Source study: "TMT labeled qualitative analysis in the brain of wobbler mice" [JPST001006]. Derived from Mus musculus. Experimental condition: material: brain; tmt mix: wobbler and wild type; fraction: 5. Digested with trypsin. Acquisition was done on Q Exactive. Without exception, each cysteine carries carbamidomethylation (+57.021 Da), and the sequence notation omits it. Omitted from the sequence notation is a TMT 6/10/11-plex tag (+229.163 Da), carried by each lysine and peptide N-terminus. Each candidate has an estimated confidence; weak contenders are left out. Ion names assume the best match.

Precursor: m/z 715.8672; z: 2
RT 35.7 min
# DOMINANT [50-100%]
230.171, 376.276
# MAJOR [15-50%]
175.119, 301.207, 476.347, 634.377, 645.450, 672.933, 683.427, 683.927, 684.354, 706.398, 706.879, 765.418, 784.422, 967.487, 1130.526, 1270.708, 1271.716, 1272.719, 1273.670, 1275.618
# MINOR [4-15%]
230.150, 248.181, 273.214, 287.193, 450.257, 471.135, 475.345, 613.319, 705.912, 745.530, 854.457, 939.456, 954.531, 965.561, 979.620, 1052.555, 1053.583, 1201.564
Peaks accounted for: y1 (175.119); y10 (1130.526); b1 (301.207); b4 (634.377); b5 (765.418); b7 (967.487); a1 (273.214); intact tag (230.171)
Sequence: AYGLMMATTSR [99%]
Modified residues: only the fixed ones
Monoisotopic mass: 1429.7260 Da
Precursor mass error: -4.3 ppm
Share of listed intensity explained: 26%
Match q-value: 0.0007
Measured neutral mass: 1429.720 Da
Apparently also in the isolation window: GYYAVAVVK, 2+, precursor 714.43. Ions: y1 (376.276); b2 (450.257); y2 (475.345); b3 (613.319); y4 (645.450); b4 (684.354); b6 (854.457)